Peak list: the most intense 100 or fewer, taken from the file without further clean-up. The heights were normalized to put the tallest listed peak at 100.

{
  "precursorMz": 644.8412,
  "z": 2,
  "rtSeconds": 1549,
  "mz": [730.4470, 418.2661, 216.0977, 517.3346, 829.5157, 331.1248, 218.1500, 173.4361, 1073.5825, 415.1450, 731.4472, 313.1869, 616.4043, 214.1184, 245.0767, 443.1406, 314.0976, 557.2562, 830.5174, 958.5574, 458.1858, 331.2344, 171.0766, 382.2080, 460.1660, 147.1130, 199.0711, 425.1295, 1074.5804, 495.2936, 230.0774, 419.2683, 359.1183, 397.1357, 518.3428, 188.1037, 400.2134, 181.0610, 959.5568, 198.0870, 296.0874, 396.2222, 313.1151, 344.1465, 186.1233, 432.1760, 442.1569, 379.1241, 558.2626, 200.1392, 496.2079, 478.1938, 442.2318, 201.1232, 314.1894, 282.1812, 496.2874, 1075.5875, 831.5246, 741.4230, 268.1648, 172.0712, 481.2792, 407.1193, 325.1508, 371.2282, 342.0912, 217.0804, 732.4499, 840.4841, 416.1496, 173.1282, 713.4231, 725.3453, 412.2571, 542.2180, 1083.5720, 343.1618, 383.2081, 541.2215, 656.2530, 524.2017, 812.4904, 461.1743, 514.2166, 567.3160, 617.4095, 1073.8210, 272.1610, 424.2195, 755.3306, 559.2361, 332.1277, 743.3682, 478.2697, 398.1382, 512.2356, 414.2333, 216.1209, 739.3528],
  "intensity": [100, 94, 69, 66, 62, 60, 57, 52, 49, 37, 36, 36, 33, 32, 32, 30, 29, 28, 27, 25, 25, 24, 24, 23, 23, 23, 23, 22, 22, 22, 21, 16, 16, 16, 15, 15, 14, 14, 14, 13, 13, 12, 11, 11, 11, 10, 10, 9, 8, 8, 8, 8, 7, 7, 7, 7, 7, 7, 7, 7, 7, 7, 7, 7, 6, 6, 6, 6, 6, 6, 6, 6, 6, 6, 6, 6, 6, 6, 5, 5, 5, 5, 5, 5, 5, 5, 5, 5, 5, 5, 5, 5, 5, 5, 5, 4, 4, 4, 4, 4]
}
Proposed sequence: TNDEVNVVSIAK 99%
PTMs: none
Theoretical neutral mass: 1287.6670 Da
Precursor error: +0.6 ppm
Explained intensity: 73%
Backbone bonds with an ion: 10 of 11
Protein match: DNA gyrase subunit A (gyrA, Q18C90)
Position in protein: 791-802
Species: Clostridioides difficile
Interpreted peaks: y1+ at 147.11, y2+ at 218.15, y3+ at 331.23, y4+ at 418.27, y5+ at 517.33, y6+ at 616.40, y7+ at 730.45, y8+ at 829.52, y9+ at 958.56, y10+ at 1073.58, b2+ at 216.10, b3+ at 331.12, b4+ at 460.17, b5+ at 559.24, y2-H2O+ at 200.14, y2-NH3+ at 201.12, y7-NH3+ at 713.42, y8-NH3+ at 812.49, b2-H2O+ at 198.09, b2-NH3+ at 199.07, b3-H2O+ at 313.12, b3-NH3+ at 314.10, b4-H2O+ at 442.16, b4-NH3+ at 443.14, b5-H2O+ at 541.22, b6-NH3+ at 656.25, a2+ at 188.10, a4+ at 432.18, int VN-CO at 186.12, int VN at 214.12, int DE-CO at 217.08, int ND at 230.08, int DE at 245.08, int SIA at 272.16, int VNV at 313.19, int EVN-H2O at 325.15, int EVN at 343.16, int DEV at 344.15, int NDE at 359.12, int VSIA at 371.23, int VNVV at 412.26, int EVNV at 442.23, int NDEV at 458.19, int VNV iso1 at 314.19, b3+ iso1 at 332.13, y4+ iso1 at 419.27, y5+ iso1 at 518.34, y6+ iso1 at 617.41, y7+ iso1 at 731.45, y7+ iso2 at 732.45, y8+ iso1 at 830.52, y8+ iso2 at 831.52, y9+ iso1 at 959.56, y10+ iso1 at 1074.58, y10+ iso2 at 1075.59

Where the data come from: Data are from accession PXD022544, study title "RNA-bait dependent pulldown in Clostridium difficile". The sample under study is from Clostridioides difficile 630. Bait RNAs coupled to adaptor-biotin streptavidin Dynabeads M-270; lysate applied, washed, eluted with LDS sample buffer; LC-MS/MS on Orbitrap Fusion. Sample details: strain: 630; material: cell lysate; extract: RNA-bait pull-down eluate (streptavidin beads). Digest: trypsin. Mass spectrometer: Orbitrap Fusion. Fragmentation method: HCD.